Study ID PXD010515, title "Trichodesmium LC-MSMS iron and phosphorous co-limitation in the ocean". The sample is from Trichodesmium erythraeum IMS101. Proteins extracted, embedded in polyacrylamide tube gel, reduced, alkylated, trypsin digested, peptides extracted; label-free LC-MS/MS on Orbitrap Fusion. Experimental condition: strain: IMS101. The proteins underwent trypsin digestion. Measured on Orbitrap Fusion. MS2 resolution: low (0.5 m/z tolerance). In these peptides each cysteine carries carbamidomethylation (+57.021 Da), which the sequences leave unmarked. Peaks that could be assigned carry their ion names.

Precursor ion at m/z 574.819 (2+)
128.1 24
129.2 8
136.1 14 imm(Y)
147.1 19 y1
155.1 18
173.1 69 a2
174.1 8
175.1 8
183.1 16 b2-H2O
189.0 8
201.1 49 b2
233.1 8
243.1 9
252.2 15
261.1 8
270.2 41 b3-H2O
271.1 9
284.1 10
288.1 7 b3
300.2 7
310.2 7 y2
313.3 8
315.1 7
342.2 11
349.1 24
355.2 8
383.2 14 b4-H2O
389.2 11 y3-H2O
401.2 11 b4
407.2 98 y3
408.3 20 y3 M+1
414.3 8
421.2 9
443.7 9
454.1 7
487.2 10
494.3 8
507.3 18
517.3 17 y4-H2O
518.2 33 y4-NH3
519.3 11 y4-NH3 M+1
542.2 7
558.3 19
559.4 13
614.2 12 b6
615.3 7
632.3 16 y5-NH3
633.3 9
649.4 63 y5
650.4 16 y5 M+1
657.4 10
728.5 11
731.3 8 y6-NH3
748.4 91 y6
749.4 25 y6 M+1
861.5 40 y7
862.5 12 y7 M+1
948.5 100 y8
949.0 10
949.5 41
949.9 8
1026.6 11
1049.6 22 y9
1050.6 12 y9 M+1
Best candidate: VTSLVNQPYK
Est. probability: 0.99
Mods: none
Formula: C52H85N13O16
Calculated mass: 1147.6237 Da
Share of listed intensity explained: 67%
Backbone bonds with an ion: 9 of 9
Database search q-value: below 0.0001
Species: Trichodesmium erythraeum
Measured neutral mass: 1147.623 Da